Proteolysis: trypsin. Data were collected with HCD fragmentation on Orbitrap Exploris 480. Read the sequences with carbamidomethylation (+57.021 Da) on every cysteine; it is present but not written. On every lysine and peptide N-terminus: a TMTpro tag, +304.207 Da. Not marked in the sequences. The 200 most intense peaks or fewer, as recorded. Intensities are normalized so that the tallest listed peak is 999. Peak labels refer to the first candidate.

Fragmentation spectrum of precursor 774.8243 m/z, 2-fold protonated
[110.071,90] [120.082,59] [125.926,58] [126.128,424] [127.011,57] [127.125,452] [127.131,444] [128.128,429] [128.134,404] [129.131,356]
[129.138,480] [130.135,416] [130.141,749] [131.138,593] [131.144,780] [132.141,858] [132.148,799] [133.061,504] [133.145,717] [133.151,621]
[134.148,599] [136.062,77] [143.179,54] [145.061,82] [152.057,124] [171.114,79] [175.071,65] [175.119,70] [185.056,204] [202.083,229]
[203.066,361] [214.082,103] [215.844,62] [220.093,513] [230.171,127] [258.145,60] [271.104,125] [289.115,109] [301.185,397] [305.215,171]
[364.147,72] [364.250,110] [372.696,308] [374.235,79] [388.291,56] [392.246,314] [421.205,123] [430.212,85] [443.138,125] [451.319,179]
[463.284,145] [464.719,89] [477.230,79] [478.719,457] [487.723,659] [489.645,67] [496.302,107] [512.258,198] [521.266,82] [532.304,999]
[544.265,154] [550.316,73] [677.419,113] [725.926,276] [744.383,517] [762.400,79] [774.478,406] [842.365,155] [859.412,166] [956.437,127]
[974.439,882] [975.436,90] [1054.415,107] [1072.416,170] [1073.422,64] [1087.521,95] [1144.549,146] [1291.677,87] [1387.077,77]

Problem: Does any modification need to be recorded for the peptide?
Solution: Yes, the peptide carries phosphorylation on S3.

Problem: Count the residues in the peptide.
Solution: The peptide is 12 residues long.

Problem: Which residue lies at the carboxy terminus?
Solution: Asparagine, symbol N.

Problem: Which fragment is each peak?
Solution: reporter ion (126.128), reporter ion (127.125), reporter ion (127.131), reporter ion (128.128), reporter ion (128.134), reporter ion (129.131), reporter ion (129.138), reporter ion (130.135), reporter ion (130.141), reporter ion (131.138), reporter ion (131.144), reporter ion (132.141), reporter ion (132.148), reporter ion (133.145), reporter ion (133.151), reporter ion (134.148), int GS (145.061), int LG (171.114), int SS (175.071), y2-H2O (202.083), y2-NH3 (203.066), y2 (220.093), int LGS (258.145), y3-H2O (289.115), tag ion (305.215), y4 (364.147), a1 (364.250), b1 (392.246), int PDDD (443.138), b2 (463.284), y5 (477.230), b3-H3PO4 (532.304), b5-H3PO4 (744.383), b5 (842.365), b6-H3PO4 (859.412), b7-H3PO4 (974.439), b7-H3PO4 isotope (975.436), b7-H2O (1054.415), b7 (1072.416), b7 isotope (1073.422), b8-H3PO4 (1087.521), b9-H3PO4 (1144.549)

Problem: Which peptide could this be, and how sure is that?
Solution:
1. SAS[Phospho]PDDDLGSSN (almost certain, 99%)

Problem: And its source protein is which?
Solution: Small acidic protein (SMAP, O00193), residues 15 to 26.